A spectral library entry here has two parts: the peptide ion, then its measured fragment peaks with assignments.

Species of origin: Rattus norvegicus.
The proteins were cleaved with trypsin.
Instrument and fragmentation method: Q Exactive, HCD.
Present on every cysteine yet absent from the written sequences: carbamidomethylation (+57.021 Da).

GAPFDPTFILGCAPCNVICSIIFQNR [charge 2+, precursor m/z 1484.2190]
175.119   8% y1
217.134   7%
289.162   14% y2
328.166   10% int. PTF-H2O
346.176   17% int. PTF
360.155   56% int. PFD
417.221   19% y3
431.265   11% int. FILG
459.260   24% int. PTFI
474.234   6% int. ICSI
488.214   5% b5
540.246   5%
558.255   7% int. PFDPT
564.288   44% y4
572.344   13% int. PTFIL
574.283   6%
587.320   9%
677.373   30% y5
686.312   5% b7
687.309   6%
700.403   5%
705.325   13% int. PFDPTF
790.446   9%
815.375   5% b8-H2O
818.407   15%
833.380   14% b8
860.435   8%
877.488   15% y7
918.468   5% a9
928.457   5% b9-H2O
931.492   9%
946.465   19% b9
988.503   6%
1037.519   30% y8
1059.549   10% b10
1060.550   10% b10 13C
1150.600   21% y9
1219.576   5%
1241.116   12%
1249.669   7% y10
1330.634   5%
1347.646   7% b13
1348.642   9% b13 13C
1363.710   5% y11
1364.709   5% y11 13C
1420.695   11%
1604.775   5%
1620.797   73% y13
1621.800   100% y13 13C
1691.833   25% y14
1692.834   36% y14 13C
1851.885   14%
1852.866   25%
1853.845   12%
1892.865   5%
1908.910   50%
1909.889   97%
2021.969   30% y17
2022.977   73%
2135.062   10% y18
2136.060   28%
2283.131   11%
2384.182   5%
2481.230   17%
Reliability: 99%

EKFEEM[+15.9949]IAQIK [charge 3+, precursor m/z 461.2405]
143.118   9%
147.113   48% y1
157.134   9%
158.092   8%
159.092   7%
169.134   14%
173.093   7%
173.129   17%
175.119   59%
177.102   9%
183.077   9%
185.129   7%
185.165   10%
197.129   20%
199.181   9%
200.104   22%
200.139   9%
201.124   11%
207.113   32%
213.088   7%
215.139   27%
223.107   21%
232.141   9%
235.108   8%
240.134   18% b2-H2O
243.135   10%
251.103   9%
260.196   23% y2
263.140   8%
271.177   12%
288.203   100%
297.134   8%
310.178   19%
313.187   15%
350.172   7%
351.168   9%
359.029   11%
371.231   7% y3-NH3
401.289   13%
404.237   26%
429.089   8%
443.236   28%
444.226   30%
451.265   8%
456.293   11%
459.293   46% y4
514.370   14%
520.274   27%
572.388   19%
627.276   9%
635.302   37%
645.285   10% b5-H2O
657.302   8%
662.343   10%
671.375   11%
678.392   20%
679.403   33%
680.340   15%
719.407   8% y6
721.392   8%
728.331   11%
758.406   16%
807.436   13%
808.431   19%
Reliability: 99%

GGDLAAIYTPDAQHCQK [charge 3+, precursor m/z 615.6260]
143.082   6%
147.113   25% y1
157.134   28%
158.092   9%
173.129   12%
175.119   16%
183.113   8%
185.129   30%
192.102   13%
195.076   6%
201.123   17%
211.144   8%
211.181   7%
213.087   6%
229.118   9%
230.077   55% b3
237.122   24%
246.126   24%
246.181   23%
249.160   16%
254.150   23%
256.092   10%
256.165   21% int. LAA
258.145   8% y2-NH3
260.197   6%
265.119   20%
272.161   12%
274.121   9%
277.154   10%
283.143   8%
301.115   21%
315.166   21% a4
341.182   8%
343.160   11% b4
345.251   8%
348.190   8% int. AIY
368.193   8%
369.177   8%
371.230   25%
372.151   6%
378.201   5% int. IYT
386.202   15% a5
414.197   11% b5
435.202   11% y3
442.301   6%
457.241   6% a6
470.295   7%
485.238   7% b6
492.220   27% y8++
542.750   10% y9++
546.326   7%
549.239   7% int. PDAQH
572.257   16% y4
617.361   16%
730.451   7%
755.402   8%
771.358   17% y6
833.398   6%
837.331   7%
886.385   10% y7
958.532   14%
983.438   100% y8
1084.479   26% y9
1247.545   19% y10
Reliability: 99%

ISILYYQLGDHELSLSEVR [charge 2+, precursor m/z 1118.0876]
175.119   29% y1
197.129   7%
201.123   29% b2
203.855   6%
227.176   10% int. IL
234.146   12%
274.188   25% y2
277.155   18% int. LY
292.131   7% int. YQ
296.196   68% b3-H2O
300.783   13%
300.819   12%
314.207   46% b3
390.242   8%
399.299   13% a4
403.230   6% y3
427.292   21% b4
432.247   13%
459.260   33%
477.269   18% int. SILY
490.262   16% y4
545.330   8%
561.776   7%
572.339   12% b5-H2O
590.353   7% b5
603.341   7% y5
622.323   17%
690.382   20% y6
784.391   11%
788.004   8%
803.457   24% y7
932.510   17% y8
1018.033   8% y17++
1069.562   49% y9
1100.550   8%
1184.591   18% y10
1241.608   100% y11
1354.688   64% y12
1355.708   43%
1465.729   16% y13-NH3
1466.710   10%
1482.755   44% y13
1645.816   65% y14
1646.794   41%
1647.834   9%
1808.916   29%
1809.898   30%
Reliability: 99%

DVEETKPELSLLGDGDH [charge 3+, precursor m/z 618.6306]
142.086   8%
147.113   14%
156.077   38% y1
166.061   50%
169.097   6%
173.128   11% int. LS-CO
175.119   14%
185.129   11%
187.108   100% a2
195.114   7%
199.181   9%
201.124   9% int. LS
209.140   8%
213.124   8%
213.161   4%
215.103   26% b2
221.129   4%
223.156   4%
227.103   7% int. PE
230.150   21% int. TK
237.134   6%
248.161   12%
251.150   13%
259.094   6% int. EE
270.144   5%
271.104   6% y2
279.145   27%
288.204   5%
300.810   6%
328.125   19% y3
340.186   6% int. PEL
344.145   7% b3
404.077   4%
419.242   5%
434.222   4%
442.210   8%
443.152   8% y4
482.165   6% y5-H2O
500.173   55% y5
533.274   12%
535.272   9%
548.281   5%
589.275   7%
609.810   7%
613.256   32% y6
648.355   7%
663.317   9%
693.330   4%
726.339   9% y7
776.391   5%
795.430   13%
813.371   11% y8
835.422   4%
877.435   7%
896.429   6%
926.451   4% y9
958.485   28%
996.518   4%
997.495   5%
1024.498   6%
1071.569   8%
1110.520   9% b10-H2O
1128.535   6% b10
1152.559   27% y11
Reliability: 99%

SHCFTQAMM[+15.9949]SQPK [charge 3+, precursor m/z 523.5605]
147.114   11% y1
157.098   10%
159.077   9%
159.091   100%
167.093   4%
169.098   5%
170.061   7%
173.129   18%
175.092   5%
175.119   30%
187.088   9%
195.090   4%
201.125   5%
203.104   4%
214.725   5%
216.115   6%
225.098   30% b2
226.156   8% y2-H2O
244.110   15%
244.165   31% y2
254.118   4%
284.103   8%
294.122   8%
300.790   5%
301.131   5%
317.130   5%
343.177   5%
344.181   6%
356.194   7%
363.137   8%
373.219   47%
385.128   20% b3
436.706   5%
441.186   5%
457.253   6%
458.257   9%
459.261   19%
482.850   4%
501.280   9%
502.281   10%
506.276   5%
532.197   11% b4
542.295   18% y5-CH4SO
588.306   28%
589.314   31%
606.293   23% y5
615.230   17% b5-H2O
653.345   6%
655.301   4%
673.335   15% y6-CH4SO
686.333   7%
702.352   38%
703.354   56%
737.331   21% y6
743.290   6% b6-H2O
744.375   8% y7-CH4SO
761.303   11% b6
808.370   14% y7
815.316   5% b7-NH3
832.340   11% b7
889.441   18%
929.435   8%
945.461   4%
946.455   57%
Reliability: 98%